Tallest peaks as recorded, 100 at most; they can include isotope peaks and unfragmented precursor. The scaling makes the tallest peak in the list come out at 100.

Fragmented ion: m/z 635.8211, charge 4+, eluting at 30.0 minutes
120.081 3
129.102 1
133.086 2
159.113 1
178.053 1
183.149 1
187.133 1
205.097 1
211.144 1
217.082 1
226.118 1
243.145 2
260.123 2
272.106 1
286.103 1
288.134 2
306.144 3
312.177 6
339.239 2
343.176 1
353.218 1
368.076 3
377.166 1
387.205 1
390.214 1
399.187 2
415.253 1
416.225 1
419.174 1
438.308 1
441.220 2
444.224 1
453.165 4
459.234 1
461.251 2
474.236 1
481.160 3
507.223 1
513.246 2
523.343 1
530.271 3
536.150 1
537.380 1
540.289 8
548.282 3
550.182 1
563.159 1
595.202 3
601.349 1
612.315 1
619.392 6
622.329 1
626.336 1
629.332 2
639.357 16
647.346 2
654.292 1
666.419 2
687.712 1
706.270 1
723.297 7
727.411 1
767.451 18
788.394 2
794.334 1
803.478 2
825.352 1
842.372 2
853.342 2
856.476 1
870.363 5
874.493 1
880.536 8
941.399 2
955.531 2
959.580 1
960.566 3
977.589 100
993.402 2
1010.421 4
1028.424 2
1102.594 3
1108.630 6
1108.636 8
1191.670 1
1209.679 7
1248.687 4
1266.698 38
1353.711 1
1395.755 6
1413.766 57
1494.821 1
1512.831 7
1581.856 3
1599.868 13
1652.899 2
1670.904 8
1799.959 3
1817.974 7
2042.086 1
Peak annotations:
| m/z | ion |
|---|---|
| 120.08 | imm F |
| 183.15 | internal-PL-CO |
| 205.10 | internal-FG |
| 211.14 | internal-PL |
| 217.08 | b2 |
| 243.15 | internal-NK |
| 288.13 | internal-FAS-H2O |
| 306.14 | internal-FAS |
| 312.18 | y2 |
| 339.24 | internal-PLK |
| 368.08 | b3 |
| 390.21 | internal-NKF |
| 438.31 | internal-PLKV |
| 441.22 | y3 |
| 453.17 | a4 |
| 461.25 | internal-NKFA |
| 481.16 | b4 |
| 507.22 | internal-C[+47.9847]INK |
| 540.29 | y4 |
| 595.20 | b5 |
| 622.33 | y5-NH3 |
| 639.36 | y5 |
| 666.42 | internal-PLKVVE |
| 706.27 | b6-NH3 |
| 723.30 | b6 |
| 767.45 | y6 |
| 842.37 | a7 |
| 853.34 | b7-NH3 |
| 870.36 | b7 |
| 880.54 | y7 |
| 941.40 | b8 |
| 959.58 | y8-H2O |
| 960.57 | y8-NH3 |
| 977.59 | y8 |
| 1010.42 | b9-H2O |
| 1108.63 | y9 |
| 1191.67 | y10-H2O |
| 1209.68 | y10 |
| 1248.69 | y11-H2O |
| 1266.70 | y11 |
| 1395.76 | y12-H2O |
| 1413.77 | y12 |
| 1494.82 | y13-H2O |
| 1512.83 | y13 |
| 1581.86 | y14-H2O |
| 1599.87 | y14 |
| 1652.90 | y15-H2O |
| 1670.90 | y15 |
| 1799.96 | y16-H2O |
| 1817.97 | y16 |
| 2042.09 | y18-H2O |
Sequence: SEC[+47.9847]INKFASVFGTMPLKVVEHR (confidence 90%)
Molecular formula: C111H178N30O34S2
Share of listed intensity explained: 85%
Cleavages seen: 19 of 21
Taxon: Homo sapiens
Observed mass: 2539.255 Da

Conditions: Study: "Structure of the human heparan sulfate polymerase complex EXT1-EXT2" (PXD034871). organism=Homo sapiens. Purified EXT1-EXT2 complex separated by SDS-PAGE, in-gel trypsin digestion; nanoLC (Reprosil C18, 50 min gradient) coupled to Q Exactive Plus, data-dependent top-10 HCD, positive mode. Digestion: trypsin.